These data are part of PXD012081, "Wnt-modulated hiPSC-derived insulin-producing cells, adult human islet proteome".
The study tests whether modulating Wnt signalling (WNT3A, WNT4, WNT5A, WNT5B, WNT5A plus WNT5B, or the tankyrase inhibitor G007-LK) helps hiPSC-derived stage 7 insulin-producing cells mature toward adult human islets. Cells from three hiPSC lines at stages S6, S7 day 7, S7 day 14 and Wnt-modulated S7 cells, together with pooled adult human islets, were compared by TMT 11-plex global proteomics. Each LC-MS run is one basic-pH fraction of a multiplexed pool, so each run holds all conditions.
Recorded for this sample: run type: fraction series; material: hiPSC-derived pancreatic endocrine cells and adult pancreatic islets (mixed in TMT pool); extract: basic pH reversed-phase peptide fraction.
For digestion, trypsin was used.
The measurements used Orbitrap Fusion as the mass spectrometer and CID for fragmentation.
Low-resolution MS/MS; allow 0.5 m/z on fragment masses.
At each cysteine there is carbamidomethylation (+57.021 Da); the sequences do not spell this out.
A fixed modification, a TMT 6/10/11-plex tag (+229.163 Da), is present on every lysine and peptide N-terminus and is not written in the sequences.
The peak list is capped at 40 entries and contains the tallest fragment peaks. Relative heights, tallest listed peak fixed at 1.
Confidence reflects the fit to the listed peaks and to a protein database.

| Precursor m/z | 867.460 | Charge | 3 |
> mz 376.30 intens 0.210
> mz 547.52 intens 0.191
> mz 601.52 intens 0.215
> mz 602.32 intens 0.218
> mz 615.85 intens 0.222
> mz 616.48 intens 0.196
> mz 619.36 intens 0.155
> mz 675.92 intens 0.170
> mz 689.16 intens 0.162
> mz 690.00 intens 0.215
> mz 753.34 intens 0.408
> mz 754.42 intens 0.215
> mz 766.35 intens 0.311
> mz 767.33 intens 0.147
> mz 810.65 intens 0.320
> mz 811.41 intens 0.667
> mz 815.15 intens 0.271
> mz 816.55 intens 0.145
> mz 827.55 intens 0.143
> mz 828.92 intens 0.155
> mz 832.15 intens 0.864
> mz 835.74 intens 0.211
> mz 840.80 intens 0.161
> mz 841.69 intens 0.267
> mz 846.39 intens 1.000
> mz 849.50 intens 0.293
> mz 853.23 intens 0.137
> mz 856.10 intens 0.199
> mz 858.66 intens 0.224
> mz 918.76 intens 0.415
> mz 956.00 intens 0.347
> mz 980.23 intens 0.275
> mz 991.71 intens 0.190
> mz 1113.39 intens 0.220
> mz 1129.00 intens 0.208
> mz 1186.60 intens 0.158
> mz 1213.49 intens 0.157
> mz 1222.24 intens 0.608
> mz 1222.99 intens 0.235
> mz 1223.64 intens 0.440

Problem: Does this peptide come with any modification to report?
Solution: No.

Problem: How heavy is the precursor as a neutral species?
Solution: 2599.358 Da, found by subtracting 1.00728 from the m/z and multiplying the difference by 3.

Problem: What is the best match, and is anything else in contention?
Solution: DVYKEHFQDDVFNEK - confident, 99%

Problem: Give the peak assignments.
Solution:
- y1, 376.30
- y3, 619.36
- y4, 766.35
- y8, 1223.64
- y14(2+), 1129.00
- b5(2+), 547.52
- b6(2+), 615.85
- b7(2+), 689.16
- b8(2+), 753.34
- b9(2+), 811.41
- b12(2+), 991.71
- b14(2+), 1113.39
- y3-NH3, 602.32
- y4+i, 767.33